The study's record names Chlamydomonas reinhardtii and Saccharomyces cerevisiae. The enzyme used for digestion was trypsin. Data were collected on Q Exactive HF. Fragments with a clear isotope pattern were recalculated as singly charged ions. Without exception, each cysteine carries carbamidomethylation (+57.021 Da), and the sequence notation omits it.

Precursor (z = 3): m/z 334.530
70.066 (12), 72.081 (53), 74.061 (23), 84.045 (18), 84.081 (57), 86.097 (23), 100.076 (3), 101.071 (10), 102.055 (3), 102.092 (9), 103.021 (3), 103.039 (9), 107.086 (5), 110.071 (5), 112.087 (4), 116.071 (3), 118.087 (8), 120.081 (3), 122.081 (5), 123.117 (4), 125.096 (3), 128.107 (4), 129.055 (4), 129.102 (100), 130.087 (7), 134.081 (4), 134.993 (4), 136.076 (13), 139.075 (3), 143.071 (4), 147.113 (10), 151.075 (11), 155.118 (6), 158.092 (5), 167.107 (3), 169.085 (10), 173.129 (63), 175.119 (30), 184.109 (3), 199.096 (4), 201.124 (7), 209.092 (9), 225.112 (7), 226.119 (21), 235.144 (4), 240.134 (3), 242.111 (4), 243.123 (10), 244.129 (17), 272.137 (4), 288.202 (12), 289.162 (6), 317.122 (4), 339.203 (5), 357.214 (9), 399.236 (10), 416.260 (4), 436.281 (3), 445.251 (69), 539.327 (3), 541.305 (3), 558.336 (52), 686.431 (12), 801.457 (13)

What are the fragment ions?
72.081 = imm(V) | 74.061 = a1 | 84.081 = imm(K-17) | 86.097 = imm(L/I) | 112.087 = imm(R-17) | 158.092 = y1-17 | 173.129 = a2 | 175.119 = y1 | 201.124 = b2 | 244.129 = int. DK | 272.137 = y2-17 | 289.162 = y2 | 357.214 = b7^2 | 445.251 = y4 | 541.305 = y5-17 | 558.336 = y5 | 686.431 = y6 | 801.457 = y7

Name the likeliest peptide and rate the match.
TVDKIGVNR - firm, 99%